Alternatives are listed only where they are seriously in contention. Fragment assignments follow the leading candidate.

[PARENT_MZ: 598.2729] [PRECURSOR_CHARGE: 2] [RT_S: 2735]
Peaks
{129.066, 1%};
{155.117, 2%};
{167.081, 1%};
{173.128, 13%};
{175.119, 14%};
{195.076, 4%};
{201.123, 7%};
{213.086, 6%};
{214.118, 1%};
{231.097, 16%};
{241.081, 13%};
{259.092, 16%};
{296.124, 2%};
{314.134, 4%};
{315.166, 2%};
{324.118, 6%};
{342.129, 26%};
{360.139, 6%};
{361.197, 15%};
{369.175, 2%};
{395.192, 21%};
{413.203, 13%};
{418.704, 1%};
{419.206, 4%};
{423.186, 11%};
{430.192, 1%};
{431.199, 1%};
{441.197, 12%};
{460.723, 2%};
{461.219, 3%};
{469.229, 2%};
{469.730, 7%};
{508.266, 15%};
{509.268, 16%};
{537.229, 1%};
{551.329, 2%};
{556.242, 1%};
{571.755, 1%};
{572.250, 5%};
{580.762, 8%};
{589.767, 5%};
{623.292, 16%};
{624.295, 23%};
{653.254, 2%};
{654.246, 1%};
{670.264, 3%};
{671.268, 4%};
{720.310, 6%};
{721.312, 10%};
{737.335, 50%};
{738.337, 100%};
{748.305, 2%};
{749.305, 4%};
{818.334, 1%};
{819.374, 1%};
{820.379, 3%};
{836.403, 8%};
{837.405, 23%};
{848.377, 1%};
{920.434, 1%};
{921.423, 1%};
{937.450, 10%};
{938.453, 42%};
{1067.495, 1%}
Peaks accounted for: [(175.12, "y1 +R"), (361.20, "y2 +W"), (508.27, "y3 +F"), (623.29, "y4 +D"), (738.34, "y5 +N[+0.9840]"), (837.41, "y6 +V"), (419.21, "y6++"), (938.45, "y7 +T"), (469.73, "y7++"), (1067.50, "y8 +E"), (720.31, "y5-H2O"), (721.31, "y5-NH3"), (819.37, "y6-H2O"), (820.38, "y6-NH3"), (920.43, "y7-H2O"), (921.42, "y7-NH3"), (460.72, "y7-H2O++"), (461.22, "y7-NH3++"), (241.08, "b2-NH3"), (342.13, "b3-NH3"), (441.20, "b4-NH3"), (556.24, "b5-NH3"), (670.26, "b6-H2O"), (671.27, "b6-NH3"), (818.33, "b7-NH3"), (589.77, "prec-NH3++")]
Peptide: QETVN[+0.9840]DFWR, fairly high
Mods: deamidation on N5; Molecular formula: C53H74N14O18; Bond coverage: 8 of 8; Species: Homo sapiens; Precursor neutral mass: 1194.531 Da

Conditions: organism=Homo sapiens. Protease used: trypsin. MS/MS fragmentation: HCD.